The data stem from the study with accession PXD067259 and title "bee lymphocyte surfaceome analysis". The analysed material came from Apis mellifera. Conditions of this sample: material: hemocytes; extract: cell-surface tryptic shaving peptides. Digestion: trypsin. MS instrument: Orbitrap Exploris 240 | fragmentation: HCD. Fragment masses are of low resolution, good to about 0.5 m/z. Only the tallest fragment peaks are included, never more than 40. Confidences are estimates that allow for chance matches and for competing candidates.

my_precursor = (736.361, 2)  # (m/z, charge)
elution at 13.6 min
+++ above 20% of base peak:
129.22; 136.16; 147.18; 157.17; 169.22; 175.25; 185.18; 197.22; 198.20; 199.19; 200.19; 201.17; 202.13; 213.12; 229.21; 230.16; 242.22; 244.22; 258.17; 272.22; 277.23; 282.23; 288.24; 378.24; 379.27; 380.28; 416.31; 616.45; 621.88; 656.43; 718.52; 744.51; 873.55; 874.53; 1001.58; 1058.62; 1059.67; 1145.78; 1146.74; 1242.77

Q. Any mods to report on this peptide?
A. No modifications to list.

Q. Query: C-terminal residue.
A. Arginine, written R.

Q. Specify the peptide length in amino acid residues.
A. It has 13 residues.

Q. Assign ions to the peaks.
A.
y(1): 175.25
y(2): 288.24
y(3): 416.31
y(5): 616.45
y(6): 744.51
y(7): 873.55
y(8): 1001.58
y(9): 1058.62
y(10): 1145.78
y(11): 1242.77
y(11) 2+: 621.88
b(2): 230.16
y(1)-H2O: 157.17
b(2)-NH3: 213.12
a(2): 202.13
y(7) isotope: 874.53
y(9) isotope: 1059.67
y(10) isotope: 1146.74

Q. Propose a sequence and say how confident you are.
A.
#1 NDPSGQEQSLQIR [near certain]

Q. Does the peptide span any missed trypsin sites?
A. Missed cleavages: none.

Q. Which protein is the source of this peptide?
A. Uncharacterized protein LOC409888 isoform X1 (LOC409888, A0A7M7GMW6), residues 795 to 807.